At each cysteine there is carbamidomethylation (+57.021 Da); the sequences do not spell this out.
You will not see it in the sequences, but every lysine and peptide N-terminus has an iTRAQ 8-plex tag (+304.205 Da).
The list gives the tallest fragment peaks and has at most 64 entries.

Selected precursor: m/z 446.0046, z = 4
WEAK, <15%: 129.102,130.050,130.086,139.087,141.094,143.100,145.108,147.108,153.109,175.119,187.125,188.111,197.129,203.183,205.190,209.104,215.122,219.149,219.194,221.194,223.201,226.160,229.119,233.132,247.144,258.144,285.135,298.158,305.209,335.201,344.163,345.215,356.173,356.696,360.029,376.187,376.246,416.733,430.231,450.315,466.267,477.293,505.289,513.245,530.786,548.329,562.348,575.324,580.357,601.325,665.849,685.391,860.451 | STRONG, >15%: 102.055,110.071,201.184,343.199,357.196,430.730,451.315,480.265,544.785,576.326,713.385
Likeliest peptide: AEAHFVELEK (confident, 99%)
Mods: only the fixed ones; Theoretical neutral mass: 1779.9981 Da; Protein: Secretogranin-1 (Chgb, O35314); Protein positions: 216-225; Residues the ladder does not order: none
Fragment annotation:
102.055: imm E
110.071: imm H
209.104: AH internal
219.149: FV-CO internal
226.160: y(1)++
229.119: VE internal
247.144: FV internal
285.135: HF internal
305.209: intact tag
356.173: AHF internal
357.196: b(4)++
376.187: FVE internal
376.246: b(1)
430.730: b(5)++
451.315: y(1)
477.293: a(2)
480.265: b(6)++
505.289: b(2)
513.245: HFVE internal
544.785: b(7)++
548.329: a(3)
562.348: y(2)-H2O
576.326: b(3)
580.357: y(2)
601.325: b(8)++
665.849: b(9)++
685.391: a(4)
713.385: b(4)
860.451: b(5)

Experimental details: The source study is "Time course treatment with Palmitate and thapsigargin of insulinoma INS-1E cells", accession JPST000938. The sample was taken from Rattus rattus. Experimental condition: material: INS-1E insulinoma cells; strain: INS-1E. The proteins had been digested by trypsin. The instrument in this experiment was LTQ Orbitrap Velos; ions were fragmented by HCD.